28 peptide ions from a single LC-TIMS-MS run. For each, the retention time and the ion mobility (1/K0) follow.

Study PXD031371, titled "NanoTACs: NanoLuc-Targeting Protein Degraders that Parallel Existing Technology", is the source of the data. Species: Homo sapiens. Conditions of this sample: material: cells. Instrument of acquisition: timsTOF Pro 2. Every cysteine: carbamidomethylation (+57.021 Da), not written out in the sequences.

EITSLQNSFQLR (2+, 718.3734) RT 79.6 min; 1/K0 = 0.975
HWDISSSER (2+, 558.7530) RT 38.9 min; 1/K0 = 0.859
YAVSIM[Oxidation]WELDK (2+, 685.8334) RT 65.3 min; 1/K0 = 0.969
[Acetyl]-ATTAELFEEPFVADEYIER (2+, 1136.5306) RT 113.1 min; 1/K0 = 1.247
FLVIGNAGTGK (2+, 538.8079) RT 61.7 min; 1/K0 = 0.857
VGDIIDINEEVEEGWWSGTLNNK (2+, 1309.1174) RT 108.3 min; 1/K0 = 1.319
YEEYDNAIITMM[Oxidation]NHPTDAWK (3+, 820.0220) RT 88.0 min; 1/K0 = 0.938
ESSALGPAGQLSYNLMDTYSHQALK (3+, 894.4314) RT 96.8 min; 1/K0 = 1.033
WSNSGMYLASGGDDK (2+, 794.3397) RT 62.1 min; 1/K0 = 1.012
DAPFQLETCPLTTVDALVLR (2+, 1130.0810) RT 112.3 min; 1/K0 = 1.228
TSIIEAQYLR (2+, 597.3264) RT 69.7 min; 1/K0 = 0.894
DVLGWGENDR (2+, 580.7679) RT 67.7 min; 1/K0 = 0.882
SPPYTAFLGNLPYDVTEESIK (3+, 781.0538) RT 106.9 min; 1/K0 = 0.919
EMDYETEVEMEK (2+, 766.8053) RT 64.8 min; 1/K0 = 0.986
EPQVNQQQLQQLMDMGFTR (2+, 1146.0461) RT 101.3 min; 1/K0 = 1.225
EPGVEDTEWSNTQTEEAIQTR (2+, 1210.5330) RT 73.8 min; 1/K0 = 1.227
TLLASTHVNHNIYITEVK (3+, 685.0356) RT 66.1 min; 1/K0 = 0.897
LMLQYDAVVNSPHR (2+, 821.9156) RT 68.9 min; 1/K0 = 1.088
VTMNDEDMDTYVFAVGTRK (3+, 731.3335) RT 85.2 min; 1/K0 = 0.962
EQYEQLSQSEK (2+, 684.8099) RT 39.0 min; 1/K0 = 0.944
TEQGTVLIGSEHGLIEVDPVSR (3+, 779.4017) RT 87.1 min; 1/K0 = 0.918
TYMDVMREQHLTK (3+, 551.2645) RT 57.0 min; 1/K0 = 0.794
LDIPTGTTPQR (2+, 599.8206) RT 55.0 min; 1/K0 = 0.875
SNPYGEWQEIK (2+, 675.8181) RT 67.4 min; 1/K0 = 0.952
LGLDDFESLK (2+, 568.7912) RT 90.0 min; 1/K0 = 0.891
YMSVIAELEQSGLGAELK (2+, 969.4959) RT 107.9 min; 1/K0 = 1.144
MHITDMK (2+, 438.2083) RT 33.5 min; 1/K0 = 0.777
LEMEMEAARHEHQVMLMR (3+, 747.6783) RT 65.4 min; 1/K0 = 0.956